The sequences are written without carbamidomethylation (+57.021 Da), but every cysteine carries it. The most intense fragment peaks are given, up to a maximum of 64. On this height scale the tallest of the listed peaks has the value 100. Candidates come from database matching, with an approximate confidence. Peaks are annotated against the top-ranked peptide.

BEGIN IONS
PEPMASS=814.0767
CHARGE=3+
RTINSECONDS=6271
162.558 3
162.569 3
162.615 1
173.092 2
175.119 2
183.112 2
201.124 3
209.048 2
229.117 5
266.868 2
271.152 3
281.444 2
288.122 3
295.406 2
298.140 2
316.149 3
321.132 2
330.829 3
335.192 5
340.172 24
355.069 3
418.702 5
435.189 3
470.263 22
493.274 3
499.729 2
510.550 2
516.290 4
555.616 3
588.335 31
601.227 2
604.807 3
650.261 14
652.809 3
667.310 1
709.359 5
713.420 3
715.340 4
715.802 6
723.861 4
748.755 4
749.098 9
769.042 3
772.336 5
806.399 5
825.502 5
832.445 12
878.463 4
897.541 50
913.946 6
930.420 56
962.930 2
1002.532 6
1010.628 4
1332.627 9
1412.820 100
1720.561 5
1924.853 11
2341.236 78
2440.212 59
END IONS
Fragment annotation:
y3 +TSK 335.192
y6 +PGV 588.335
y9 +PVI 897.541
y10 +L 1010.628
y14 1412.820
b2 +RN 271.152
b12++ 715.802
b13++ +L 772.336
b3-H3PO4 340.172
b8-H3PO4 930.420
b12-H3PO4 1332.627
p 2440.212
VT-H2O internal 183.112
VT internal 201.124
PPAHL internal 516.290
Proposed peptide: RNS(+79.97)PIAQT(+79.97)PPAHLPVIPGVTSK (confidence 0.90)
Modifications: phosphorylation on S3 and phosphorylation on T8
Intensity explained: 57%
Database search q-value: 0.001
Measured neutral mass: 2439.208 Da
Order taken from the database: R1-N2, S3-T8, P9-H12, P14-I16, P17-V19, T20-K22

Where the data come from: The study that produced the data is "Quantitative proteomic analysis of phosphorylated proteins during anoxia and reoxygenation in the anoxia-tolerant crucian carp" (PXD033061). Sampled organism(s): Carassius carassius. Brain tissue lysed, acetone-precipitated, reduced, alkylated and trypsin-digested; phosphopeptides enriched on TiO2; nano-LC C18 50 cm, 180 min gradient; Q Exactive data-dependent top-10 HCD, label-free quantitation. The sample: material: brain; extract: phosphopeptides (TiO2 enrichment). Peptides were generated by digestion with trypsin. Analysis was carried out on Q Exactive.